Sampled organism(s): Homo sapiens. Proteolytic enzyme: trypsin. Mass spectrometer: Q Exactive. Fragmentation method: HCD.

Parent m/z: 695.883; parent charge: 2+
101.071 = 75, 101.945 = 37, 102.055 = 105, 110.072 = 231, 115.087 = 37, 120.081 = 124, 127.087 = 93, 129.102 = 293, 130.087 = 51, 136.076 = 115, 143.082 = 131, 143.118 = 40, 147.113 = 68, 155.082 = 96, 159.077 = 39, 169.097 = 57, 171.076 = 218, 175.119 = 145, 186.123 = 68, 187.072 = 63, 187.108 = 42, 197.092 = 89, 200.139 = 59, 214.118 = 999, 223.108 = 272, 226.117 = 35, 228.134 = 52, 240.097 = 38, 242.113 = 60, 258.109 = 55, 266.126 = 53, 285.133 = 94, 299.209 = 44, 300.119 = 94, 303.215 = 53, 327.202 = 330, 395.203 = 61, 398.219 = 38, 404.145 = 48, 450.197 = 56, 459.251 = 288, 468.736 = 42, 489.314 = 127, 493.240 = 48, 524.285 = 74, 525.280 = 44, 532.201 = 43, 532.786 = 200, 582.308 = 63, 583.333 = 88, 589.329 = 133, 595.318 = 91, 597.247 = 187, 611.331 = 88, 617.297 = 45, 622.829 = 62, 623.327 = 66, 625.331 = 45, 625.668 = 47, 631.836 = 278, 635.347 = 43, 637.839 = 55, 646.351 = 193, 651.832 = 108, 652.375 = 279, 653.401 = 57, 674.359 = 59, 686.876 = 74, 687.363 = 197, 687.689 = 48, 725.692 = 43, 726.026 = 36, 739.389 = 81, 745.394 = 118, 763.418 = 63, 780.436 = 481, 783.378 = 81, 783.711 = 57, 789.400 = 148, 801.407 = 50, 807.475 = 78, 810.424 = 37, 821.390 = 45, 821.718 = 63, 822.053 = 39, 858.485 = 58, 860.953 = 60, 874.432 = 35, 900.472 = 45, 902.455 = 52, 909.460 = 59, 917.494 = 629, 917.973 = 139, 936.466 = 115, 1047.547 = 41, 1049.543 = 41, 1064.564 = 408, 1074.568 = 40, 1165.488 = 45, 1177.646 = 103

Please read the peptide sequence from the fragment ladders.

The neutral mass of the precursor (m/z 695.883, 2+) is 1389.751 Da.

For the y series, read from the C-terminus and start from water plus a proton (19.018):
y1 147.113: +128.095 = K
y2 303.215: +156.102 = R
y? 489.314: +186.099 = perhaps W, or S + V (order unknown)
y? 652.375: +163.061 = Y
y? 780.436: +128.061 = Q
y? 917.494: +137.058 = H
y? 1064.564: +147.070 = F
y? 1177.646: +113.082 = L/I
Remaining mass between the last y ion and MH+: 213.11 = perhaps G + R, or N + V (order unknown)

b ladder (N-terminus first), start = proton (1.007):
b2 214.118: +213.111 = perhaps G + R, or N + V (order unknown)
b3 327.202: +113.084 = L/I
b5 611.331: +284.129 = perhaps F + H (order unknown)
b6 739.389: +128.058 = Q
b7 902.455: +163.066 = Y

Result: [213.111 Da]LFHQY[186.099 Da]RK, incomplete where a mass is shown. Leu and Ile weigh the same, so both are written L.

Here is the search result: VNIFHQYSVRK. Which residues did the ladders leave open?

VN accounts for the 213.111 gap (calc. 213.111).
SV accounts for the 186.099 gap (calc. 186.100).
Whole peptide: calculated 1389.752 Da, measured 1389.751.

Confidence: 0.99
Assigned peaks: 214.118 is b_2, 917.494 is y_7, 780.436 is y_6, 1064.564 is y_8, 327.202 is b_3, 129.102 is y_1-H2O, 459.251 is y_7^2, 652.375 is y_5, 110.072 is imm. H, 532.786 is y_8^2, 687.363 is prec-NH3^2, 646.351 is y_10^2, 589.329 is y_9^2, 489.314 is y_4, 120.081 is imm. F, 136.076 is imm. Y, 1177.646 is y_9, 285.133 is internal FH, 197.092 is b_2-NH3, 583.333 is a_5, 611.331 is b_5, 739.389 is b_6, 101.071 is imm. Q, 686.876 is prec-H2O^2, 186.123 is a_2, 147.113 is y_1, 623.327 is b_10^2 M+1, 622.829 is b_10^2, 200.139 is internal NI-CO, 169.097 is internal SV-H2O, 637.839 is y_10-NH3^2, 266.126 is internal HQ, 303.215 is y_2, 228.134 is internal NI, 902.455 is b_7, 130.087 is y_1-NH3, 900.472 is y_7-NH3, 299.209 is a_3, 635.347 is y_5-NH3, 187.108 is internal SV, 1047.547 is y_8-NH3, 398.219 is internal IFH